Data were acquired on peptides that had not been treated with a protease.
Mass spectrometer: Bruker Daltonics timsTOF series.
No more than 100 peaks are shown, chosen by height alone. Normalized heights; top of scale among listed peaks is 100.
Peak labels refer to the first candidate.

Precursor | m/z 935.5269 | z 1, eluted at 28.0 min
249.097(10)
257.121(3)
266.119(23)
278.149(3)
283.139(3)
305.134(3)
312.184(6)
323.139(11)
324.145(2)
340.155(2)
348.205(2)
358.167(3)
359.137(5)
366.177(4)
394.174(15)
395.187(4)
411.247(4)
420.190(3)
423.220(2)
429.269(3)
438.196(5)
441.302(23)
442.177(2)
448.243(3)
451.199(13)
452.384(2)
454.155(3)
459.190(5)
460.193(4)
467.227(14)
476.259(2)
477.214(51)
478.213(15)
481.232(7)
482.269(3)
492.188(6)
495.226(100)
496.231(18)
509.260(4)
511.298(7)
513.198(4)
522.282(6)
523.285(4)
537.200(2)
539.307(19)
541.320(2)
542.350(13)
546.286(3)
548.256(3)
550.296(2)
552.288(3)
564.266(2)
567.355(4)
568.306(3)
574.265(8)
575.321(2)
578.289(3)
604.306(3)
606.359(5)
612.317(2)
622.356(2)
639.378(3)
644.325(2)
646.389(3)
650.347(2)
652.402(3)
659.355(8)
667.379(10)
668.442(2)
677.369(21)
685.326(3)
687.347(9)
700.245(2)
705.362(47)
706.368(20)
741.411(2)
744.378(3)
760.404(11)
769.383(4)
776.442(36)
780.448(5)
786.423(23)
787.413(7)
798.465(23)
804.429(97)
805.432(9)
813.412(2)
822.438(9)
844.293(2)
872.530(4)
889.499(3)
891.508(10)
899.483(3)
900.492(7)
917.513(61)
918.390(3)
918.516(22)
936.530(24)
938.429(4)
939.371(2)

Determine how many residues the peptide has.
Residues: 9.

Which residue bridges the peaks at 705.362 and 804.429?
The gap comes to 99.067. The residue that fits is valine (V), residue mass 99.068.

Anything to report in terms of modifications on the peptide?
Modifications to report: none.

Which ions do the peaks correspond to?
y4 441.30; y5 +T 542.35; y8 +QGA 798.47; b2 +HQ 266.12; b3 +G 323.14; b5 +AT 495.23; b7 +PL 705.36; b8 +V 804.43; y7-H2O 652.40; y8-H2O 780.45; b5-H2O 477.21; b6-H2O 574.27; b7-H2O 687.35; b8-H2O 786.42; a5 467.23; a7 677.37; a8 776.44; prec-H2O 917.51; int(QGA) 257.12; int(TPL) 312.18; int(QGAT) 358.17; b3 isotope 324.15; b5-H2O isotope 478.21; b5 isotope 496.23; b7 isotope 706.37; b8-H2O isotope 787.41; b8 isotope 805.43; prec-H2O isotope 918.52

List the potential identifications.
HQGATPLVL (prob. 99%)